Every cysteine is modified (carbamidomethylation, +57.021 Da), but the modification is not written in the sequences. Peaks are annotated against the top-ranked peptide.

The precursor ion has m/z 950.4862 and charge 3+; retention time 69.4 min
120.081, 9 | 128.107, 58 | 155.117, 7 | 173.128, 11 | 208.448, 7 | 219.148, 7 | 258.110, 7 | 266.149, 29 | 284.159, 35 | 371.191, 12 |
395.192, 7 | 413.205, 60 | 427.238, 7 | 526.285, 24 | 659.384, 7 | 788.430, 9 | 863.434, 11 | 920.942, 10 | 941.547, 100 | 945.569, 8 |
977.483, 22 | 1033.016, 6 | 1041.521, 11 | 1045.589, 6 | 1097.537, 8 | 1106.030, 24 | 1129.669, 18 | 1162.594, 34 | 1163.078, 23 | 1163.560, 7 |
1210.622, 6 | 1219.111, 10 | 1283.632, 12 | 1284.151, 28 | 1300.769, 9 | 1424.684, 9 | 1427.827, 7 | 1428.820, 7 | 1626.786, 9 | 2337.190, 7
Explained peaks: 128.107 (a1), 258.110 (internal-QE), 266.149 (y4++), 284.159 (b2), 371.191 (internal-QEI), 395.192 (b3-H2O), 413.205 (b3), 526.285 (b4), 659.384 (y5), 788.430 (y6), 863.434 (y14++), 920.942 (y15++), 977.483 (y16++), 1033.016 (y17-NH3++), 1041.521 (y17++), 1097.537 (y18-NH3++), 1106.030 (y18++), 1162.594 (y19++), 1210.622 (y20-NH3++), 1219.111 (y20++), 1283.632 (y21++), 1424.684 (y11), 1626.786 (y13)
Proposed peptide: (+42.01)-IQEIIEQLDVTTSEYEKEKLNER
Confidence: favoured, 80%
Lower-ranked matches: -

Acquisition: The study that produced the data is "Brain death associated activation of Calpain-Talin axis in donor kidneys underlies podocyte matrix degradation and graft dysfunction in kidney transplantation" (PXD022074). The sample originates from Homo sapiens. Recorded for this sample: run type: fraction series; material: kidney cortex biopsy, pooled; fraction: gel slice 12. Proteins were digested with trypsin. The experiment used Q Exactive HF as its mass spectrometer.